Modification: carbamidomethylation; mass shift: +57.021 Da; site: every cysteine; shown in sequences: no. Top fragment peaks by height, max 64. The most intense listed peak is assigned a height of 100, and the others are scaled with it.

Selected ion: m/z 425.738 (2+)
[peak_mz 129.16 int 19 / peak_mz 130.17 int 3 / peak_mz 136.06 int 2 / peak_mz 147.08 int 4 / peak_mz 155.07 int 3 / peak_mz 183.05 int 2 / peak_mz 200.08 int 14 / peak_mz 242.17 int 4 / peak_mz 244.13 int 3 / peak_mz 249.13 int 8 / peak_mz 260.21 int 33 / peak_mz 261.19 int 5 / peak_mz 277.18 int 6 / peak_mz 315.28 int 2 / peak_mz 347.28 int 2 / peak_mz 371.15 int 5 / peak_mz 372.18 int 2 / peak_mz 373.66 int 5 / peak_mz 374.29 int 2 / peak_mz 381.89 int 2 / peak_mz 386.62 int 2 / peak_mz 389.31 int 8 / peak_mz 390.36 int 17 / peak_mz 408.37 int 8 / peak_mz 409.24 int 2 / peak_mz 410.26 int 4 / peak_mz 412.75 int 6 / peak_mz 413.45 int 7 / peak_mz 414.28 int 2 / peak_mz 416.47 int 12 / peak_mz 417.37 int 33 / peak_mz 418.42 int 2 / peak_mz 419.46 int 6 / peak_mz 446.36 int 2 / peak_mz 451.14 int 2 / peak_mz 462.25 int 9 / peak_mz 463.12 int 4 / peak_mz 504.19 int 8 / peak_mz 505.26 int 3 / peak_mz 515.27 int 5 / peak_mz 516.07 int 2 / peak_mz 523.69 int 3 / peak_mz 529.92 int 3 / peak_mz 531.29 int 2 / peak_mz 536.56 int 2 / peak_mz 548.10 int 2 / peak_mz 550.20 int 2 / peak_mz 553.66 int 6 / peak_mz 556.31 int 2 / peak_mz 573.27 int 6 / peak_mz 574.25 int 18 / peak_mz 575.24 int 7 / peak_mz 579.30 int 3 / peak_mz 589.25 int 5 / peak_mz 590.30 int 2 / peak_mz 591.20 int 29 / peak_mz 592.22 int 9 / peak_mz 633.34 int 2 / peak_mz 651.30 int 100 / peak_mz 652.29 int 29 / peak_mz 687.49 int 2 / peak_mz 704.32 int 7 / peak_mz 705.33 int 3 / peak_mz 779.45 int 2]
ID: AKFDELK, probability 90%
Mods: none; Elemental formula: C39H63N9O12; Backbone bonds with an ion: 6 of 6; Measured neutral mass: 849.461 Da; Residues the ladder does not order: none
Ions assigned:
129.16,y1-H2O+
147.08,y1+
200.08,b2+
242.17,y2-H2O+
260.21,y2+
347.28,b3+
371.15,y3-H2O+
389.31,y3+
390.36,y6++
416.47,prec-H2O++
462.25,b4+
463.12,b4+ iso1
504.19,y4+
505.26,y4+ iso1
573.27,b5-H2O+
574.25,b5-NH3+
575.24,b5-NH3+ iso1
591.20,b5+
592.22,b5+ iso1
651.30,y5+
652.29,y5+ iso1
704.32,b6+
705.33,b6+ iso1

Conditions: Taxon: Magallana gigas. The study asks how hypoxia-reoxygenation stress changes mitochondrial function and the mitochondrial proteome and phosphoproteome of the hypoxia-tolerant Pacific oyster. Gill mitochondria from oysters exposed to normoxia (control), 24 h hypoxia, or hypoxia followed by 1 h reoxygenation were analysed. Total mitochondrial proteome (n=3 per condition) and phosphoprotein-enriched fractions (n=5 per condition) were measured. Conditions of this sample: material: gill mitochondria; extract: phosphoprotein-enriched mitochondrial proteins. Proteins were digested with trypsin. Fragment tolerance: 0.5 m/z.